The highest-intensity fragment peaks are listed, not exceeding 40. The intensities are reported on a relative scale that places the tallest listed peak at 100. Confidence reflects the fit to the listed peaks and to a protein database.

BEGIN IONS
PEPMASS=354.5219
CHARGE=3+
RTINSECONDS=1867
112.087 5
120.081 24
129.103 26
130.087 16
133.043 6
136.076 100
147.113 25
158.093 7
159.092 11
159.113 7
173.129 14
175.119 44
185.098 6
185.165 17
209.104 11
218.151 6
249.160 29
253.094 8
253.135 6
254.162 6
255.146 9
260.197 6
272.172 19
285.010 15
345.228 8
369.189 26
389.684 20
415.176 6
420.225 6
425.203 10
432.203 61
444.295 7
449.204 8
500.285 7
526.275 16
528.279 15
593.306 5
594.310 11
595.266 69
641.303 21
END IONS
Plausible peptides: {"VLAHDHVDR": "99%"}
Modified residues: none | Formula: C45H72N16O14 | Precursor mass error: +2.3 ppm | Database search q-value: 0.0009 | Specificity: one end was not made by the enzyme
Ions assigned:
175.119,y1
641.303,y5
389.684,y6^2+
185.165,a2
526.275,y4
425.203,y7^2+
158.093,y1-NH3
112.087,imm R-NH3

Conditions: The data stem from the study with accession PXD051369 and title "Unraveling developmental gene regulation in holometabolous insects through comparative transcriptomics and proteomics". The biological source of the sample is Bombyx mori. Experimental condition: material: whole animal; time: pupa, day 3 post-pupation; stage: pupa. Cleaved with trypsin. Acquisition: HCD on Orbitrap Exploris 480.